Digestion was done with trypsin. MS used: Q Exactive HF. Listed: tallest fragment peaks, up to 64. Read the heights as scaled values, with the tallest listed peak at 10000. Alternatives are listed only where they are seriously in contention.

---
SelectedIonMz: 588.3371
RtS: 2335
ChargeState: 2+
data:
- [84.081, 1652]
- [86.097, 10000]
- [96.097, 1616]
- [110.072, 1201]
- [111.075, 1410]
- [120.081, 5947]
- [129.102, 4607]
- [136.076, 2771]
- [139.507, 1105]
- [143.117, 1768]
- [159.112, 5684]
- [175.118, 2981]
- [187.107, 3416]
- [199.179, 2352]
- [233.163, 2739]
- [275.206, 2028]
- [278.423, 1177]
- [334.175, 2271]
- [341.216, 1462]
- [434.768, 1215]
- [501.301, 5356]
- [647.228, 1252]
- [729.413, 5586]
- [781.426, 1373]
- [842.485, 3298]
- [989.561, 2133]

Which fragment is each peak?
275.206 is y(2)+ +KK, 501.301 is y(4)+ +PE, 729.413 is y(6)+ +ID, 842.485 is y(7)+ +I, 989.561 is y(8)+ +F, 187.107 is b(2)+ +SV, 334.175 is b(3)+ +F, 129.102 is y(1)-H2O+, 159.112 is a(2)+, 84.081 is imm. K-NH3, 86.097 is imm. L/I, 120.081 is imm. F

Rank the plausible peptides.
{"SVFIIDPEKK": 0.99}

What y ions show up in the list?
y2, y4, y6, y7 and y8.

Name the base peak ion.
m/z 86.097 = imm. L/I; the immonium ion of leucine or isoleucine.

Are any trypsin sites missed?
Missed cleavage count: 1; located after K9.